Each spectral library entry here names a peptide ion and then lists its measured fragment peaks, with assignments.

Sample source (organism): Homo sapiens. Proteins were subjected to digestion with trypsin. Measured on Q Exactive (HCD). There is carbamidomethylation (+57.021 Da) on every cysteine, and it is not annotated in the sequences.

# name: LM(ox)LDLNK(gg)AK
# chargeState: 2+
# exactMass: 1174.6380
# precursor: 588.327
       m/e  INTENSITY        ion
--------------------------------
   101.072          3
   102.056          5
   110.072         12
   115.051          3
   119.050          2
   120.081         26
   129.066          2
   129.103         14    y1-H2O+
   130.087          7    y1-NH3+
   131.082          9
   136.076         53
   141.067          2
   141.103          5
   143.118          3
   147.113         11        y1+
   156.078          2
   157.134          2
   158.093          2
   159.077          4
   159.092          2
   169.086          2
   169.134         18
   171.113          2
   175.119         15
   180.102        100
   186.124          2
   187.144          3
   191.118          4
   197.129         23  b2-CH4SO+
   200.139          3    y2-H2O+
   201.124          5    y2-NH3+
   207.113          2
   213.124          2
   215.139          4
   217.554         11
   217.567          2
   218.150          7        y2+
   229.119          6
   233.092          2
   233.132         11        a2+
   243.146          2
   244.101         13
   247.108          2
   251.103          2
   253.129          2
   261.127         47        b2+
   265.119          2
   271.141          3
   273.134          2
   278.114          7
   290.160          2
   302.405          3
   310.213          3  b3-CH4SO+
   314.182          3
   357.189          5
   374.212          4        b3+
   375.199          3
   376.154          4 int M(ox)LD
   390.211          4
   411.727          2
   425.242          3  b4-CH4SO+
   428.226          6 int NK(gg)A
   450.243          4
   460.289         10        y3+
   463.262          2
   470.272          3 int LNK(gg)
   474.268          3
   475.269          4
   489.239          3        b4+
   499.786          6 y8-CH4SO++
   531.786          4       y8++
   541.310          2 int LNK(gg)A
   553.276          7
   556.330          9 precursor-CH4SO++
   574.333         12        y4+
   585.303          2 int DLNK(gg)
   637.333          4
   638.334         10
   639.340         13
   656.338          2
   670.393          3    y5-NH3+
   682.315          4
   687.417         16        y5+
   698.385          4
   736.401          2
   737.403          3
   738.407          4
   739.413          5
   769.422          4
   785.416          2    y6-NH3+
   802.443         24        y6+
   845.376          2
   851.446          3
   852.450          6
   897.518          2    y7-H2O+
   898.500          3    y7-NH3+
   899.492          2
   915.529         41        y7+
   998.567          3  y8-CH4SO+
  1016.514          4
Conf.: 0.99

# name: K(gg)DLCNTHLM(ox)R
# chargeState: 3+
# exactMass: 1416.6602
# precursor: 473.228
       m/e  INTENSITY        ion
--------------------------------
   110.072         34     imm. H
   115.051         28
   126.056          8
   129.103         48
   130.087         17
   131.119          9
   133.044         18 imm. C(cam)
   141.103        100
   147.113         17
   154.050         19
   171.077         23   b2-NH3++
   172.134         15
   175.119         22        y1+
   180.114          7
   185.165          7
   186.088         82
   189.087         65
   189.160         99
   201.124         26
   217.082         53
   218.993         23
   226.119         10
   227.103          5
   228.171          5
   229.119          9
   238.119          5
   240.135          6
   244.130         16
   254.654          9 y4-CH4SO++
   257.161          6
   258.156         20  y2-CH4SO+
   260.197          8
   274.122          8
   275.082          6
   283.141          8
   285.156         15
   286.653         14       y4++
   288.202          5
   288.229         59
   301.151         29
   302.402          5
   318.130          7
   322.155         11        y2+
   334.691          5
   337.177          8       y5++
   356.704         10
   357.215          5
   371.242         31  y3-CH4SO+
   381.862          4
   385.245          6
   402.272          8
   405.195          7
   408.207         16
   413.881         11
   418.214          5    y3-NH3+
   426.885          9
   427.215         12
   429.538          7
   429.873          8
   431.262         16
   432.888         76
   433.703         11
   435.210          8
   435.240         24        y3+
   442.214         26
   448.218          8
   448.550          9
   451.896          5 precursor-CH4SO+++
   454.221         62
   456.283          9
   463.711          5
   465.703         10   y7-NH3++
   485.310         15
   490.247          5
   498.757         32 y8-CH4SO++
   508.301         27  y4-CH4SO+
   522.245          8   y8-NH3++
   530.756         34       y8++
   542.331         20
   547.762          7
   556.270         38 y9-CH4SO++
   561.261          5
   572.297         29        y4+
   579.265         11   y9-H2O++
   579.758          9   y9-NH3++
   588.270         40       y9++
   604.288          6
   609.348         12  y5-CH4SO+
   611.810          6
   620.319         28
   629.363         27
   652.315          8
   652.817          8
   673.348          6        y5+
   723.392         21  y6-CH4SO+
   730.411         52
   787.393         13        y6+
   883.424         12  y7-CH4SO+
   947.419          6        y7+
   996.503          5  y8-CH4SO+
Conf.: 0.99

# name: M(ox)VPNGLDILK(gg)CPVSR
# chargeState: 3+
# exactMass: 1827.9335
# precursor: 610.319
       m/e  INTENSITY        ion
--------------------------------
   101.072          6
   102.056          3
   110.072         15
   110.097          6
   120.081          7
   127.087          7
   129.103          5
   130.033          5
   130.087          3
   136.076         57
   138.092          3
   141.103          4
   143.119          2
   147.113          4
   148.043          3
   155.118         36
   159.113          5
   167.082          3
   169.098          4
   169.134          2
   171.113          3
   173.129          5
   175.119         20        y1+
   181.098          2
   183.114          3  b2-CH4SO+
   184.108          3
   187.144          9
   189.160          2
   200.140          5
   201.124          5
   212.103         12
   215.139          3
   217.431          5
   217.451          3
   218.099          6
   218.110          5
   219.117        100        a2+
   228.134          2
   229.119          3
   233.093          9
   242.150          3
   243.146          2
   247.112         10        b2+
   250.120          3
   251.103          2
   251.151          2
   261.087          5
   262.152          7        y2+
   269.125         12    int PNG
   271.141          3
   278.114         22
   285.156          2    int NGL
   286.140          2    int GLD
   288.204          6
   297.156          2
   302.408          4
   309.656          3       y5++
   319.211          8
   337.188          5
   346.177          3
   354.178          2
   354.214          5
   355.071          4
   370.210          2
   382.209          3   int PNGL
   387.273         10
   391.199          3
   403.177          3
   430.725          2       y6++
   451.233          4  b5-CH4SO+
   458.273         24        y4+
   469.794          2
   479.226          3
   480.208          5
   484.290          2
   487.267          4       y7++
   497.237         13  int PNGLD
   500.357         10
   534.314          2
   582.328          2
   618.305         28        y5+
   627.372          2
   637.418         10
   655.386          5
   710.413          5
   710.907         12
   750.499          3
   783.415          2  y13-NH3++
   791.924          7      y13++
   792.425          7  b8-CH4SO+
   851.549          3
   860.444         15        y6+
   938.583          5
   939.580          6
   973.528         12        y7+
  1067.623          3
  1068.622          4
  1086.611          6        y8+
  1201.639          8        y9+
  1371.744          2       y11+
Conf.: 0.99

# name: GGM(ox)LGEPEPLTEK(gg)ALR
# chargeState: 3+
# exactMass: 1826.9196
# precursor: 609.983
       m/e  INTENSITY        ion
--------------------------------
   101.072          8
   102.056         24     imm. E
   110.072         84
   115.087          9
   120.048         24
   120.081         43
   129.103         27
   130.087         17
   136.076         19
   141.066          9
   141.102         10
   143.118         10
   145.086          8
   147.113         23
   148.043         14
   156.077         11
   158.093         10    y1-NH3+
   159.077         11
   171.113         12
   173.129          9
   175.119         50        y1+
   177.102         10
   181.097          7
   183.112          6
   183.150         39
   185.165         11
   187.072         14
   187.108          9
   187.144          9
   189.160          7
   195.088         20
   198.087          9  b3-CH4SO+
   199.108         47
   199.180          7
   201.123          8
   204.134         11
   209.092          6
   211.144         19
   216.098         11
   218.959         21
   219.116          9
   227.103         73
   232.075          8
   232.140          9
   233.132         10
   233.165          7
   237.135         12
   239.095         16
   239.114         11
   240.123         12
   253.093          7
   261.127          8
   262.086         98        b3+
   284.124          8    int GEP
   288.204         16        y2+
   294.181          6
   299.062         17
   306.120         19
   324.130         18
   347.174         11        a4+
   353.158          7
   355.070         70
   359.240         18        y3+
   362.184         12
   368.194         12  b5-CH4SO+
   375.170         13        b4+
   379.208          8
   381.152         16
   415.037          7
   416.740          7
   452.225          6
   480.222          9
   497.236         18  b6-CH4SO+
   512.302         25   y8-H2O++
   516.247          8
   516.749         41
   519.269          7
   521.308        100       y8++
   561.236          8        b6+
   574.265          7
   579.327          7
   592.263          7
   593.252          9
   600.773         14
   601.380         24        y4+
   616.345          9
   634.356         29      y10++
   659.373          6
   699.344          7
   723.322         11
   730.423         19        y5+
   738.337         13
   739.340         23
   831.471         70        y6+
   838.405         15
   894.428         17
   895.430         52
   944.555         16        y7+
  1041.608         82        y8+
  1267.705          7       y10+
Conf.: 0.99

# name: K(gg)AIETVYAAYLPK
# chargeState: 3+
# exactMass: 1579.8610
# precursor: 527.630
       m/e  INTENSITY        ion
--------------------------------
   101.072          2
   101.108          1     imm. K
   102.056          3     imm. E
   110.072         11
   115.051          2
   115.087          2  int AA-CO
   119.050          4
   120.081         13
   123.081          1
   127.087          1
   129.066          2
   129.103         15    y1-H2O+
   130.087          6    y1-NH3+
   136.076        100     imm. Y
   141.103          4
   143.082          1     int AA
   143.118          2
   147.113         12        y1+
   155.118          2
   157.134          3  int AI-CO
   159.092          1
   166.061          1
   171.113          2
   171.150          3
   173.129          5  int TV-CO
   175.119          6
   183.113          3 int TV-H2O
   183.150          1  int LP-CO
   185.129          2     int AI
   185.165          3
   187.145          3
   189.160          3
   193.098         14
   197.129          1
   199.181          3
   200.140         17
   201.124          3     int TV
   207.113         12  int YA-CO
   211.145          2     int LP
   215.139          2  int IE-CO
   217.134          1
   218.495          4
   221.092          2
   226.119          1
   226.155          9    y2-H2O+
   227.176          2
   228.135          7
   235.108         13     int YA
   235.145          2
   237.124          1
   241.108          2
   243.134          2     int IE
   244.166         56        y2+
   249.160          3  int YL-CO
   257.161          2
   260.198          2
   261.123          3
   274.188          2
   277.155          2     int YL
   285.135          1
   286.188          1        a2+
   299.172          1
   306.145         18    int YAA
   314.183          4        b2+
   341.219          4
   348.191          3    int AYL
   355.715          1
   357.251          8        y3+
   370.246          2
   373.258          2
   375.205          1
   380.150          1
   380.194          1
   391.236          2
   396.754          1
   419.229          5   int AAYL
   427.268          8        b3+
   441.215          4
   469.210          3   int YAAY
   486.341         10
   511.258          1
   520.316          5        y4+
   537.273          2
   554.299          2
   556.312          5        b4+
   582.291          2
   591.352         12        y5+
   599.426         13
   621.337          2
   625.335          1
   634.394          8
   639.348          9    b5-H2O+
   657.359         13        b5+
   662.390         13        y6+
   720.406          1
   722.496          2
   738.416          5    b6-H2O+
   756.428         10        b6+
   825.452          9        y7+
   919.491          1        b7+
Conf.: 0.99

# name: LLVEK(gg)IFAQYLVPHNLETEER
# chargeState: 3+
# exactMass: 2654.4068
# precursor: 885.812
       m/e  INTENSITY        ion
--------------------------------
   101.072         13     imm. Q
   102.056          5     imm. E
   110.072         26     imm. H
   120.081         41     imm. F
   124.945          4
   129.103         12
   130.087          5
   133.087         15
   136.076         42     imm. Y
   141.103          6
   143.118          9
   147.113          9
   158.093          4    y1-NH3+
   166.061          6
   169.134          5  int VP-CO
   171.113          6
   173.129          6
   175.119         22        y1+
   177.113          5
   183.113          5
   183.149          6
   185.165          9  int LV-CO
   186.088          4
   187.145         27
   189.160          5
   197.129          5     int VP
   199.181         49        a2+
   200.103          8     int AQ
   200.140          4  int NL-CO
   201.124         12  int VE-CO
   207.124          4  int PH-CO
   211.145          4
   212.103          4
   213.160          8     int LV
   215.139         13  int LE-CO
   219.113          4     int FA
   226.119          5
   227.176         62        b2+
   228.135          6     int NL
   229.119         12     int VE
   233.165          7  int IF-CO
   235.119         15     int PH
   240.135          4
   242.151          5
   243.134          4     int LE
   249.160          6  int YL-CO
   251.151          3
   258.146          4
   261.160          7     int IF
   277.156          8     int YL
   288.204          5
   292.130          4     int QY
   297.156          4
   302.414          4
   304.162         19        y2+
   315.167          5
   326.244         10        b3+
   334.158          5
   347.171          7    int FAQ
   354.178          7 int EK(gg)-H2O
   356.232          7 int K(gg)I
   363.166          5    int AQY
   372.189          8 int EK(gg)
   387.272          4
   405.215          4    int QYL
   455.288          5        b4+
   467.263          5 int EK(gg)I-H2O
   471.259          8 int VEK(gg)
   476.253          5   int AQYL
   485.274          5 int EK(gg)I
   500.357          6
   514.243         13       y8++
   519.237         10
   534.253          7        y4+
   553.767          4   y9-H2O++
   562.772         35       y9++
   584.343          6 int LVEK(gg)
   612.308          4      y10++
   612.808          5 y10++ isotope
   623.321          8
   637.417          8
   663.298          4        y5+
   697.429          6        b5+
   722.389          4
   776.381          7        y6+
   810.510          4        b6+
   826.481          4
   849.929          4      y14++
   890.423         18        y7+
   923.465          7      y15++
   923.967          9 y15++ isotope
   938.581          5
   980.006          5      y16++
  1027.479          8        y8+
  1056.477          8
  1124.537        100        y9+
  1155.544          5
  1156.673          4        b9+
  1223.604         11       y10+
  1336.685          8       y11+
Conf.: 0.99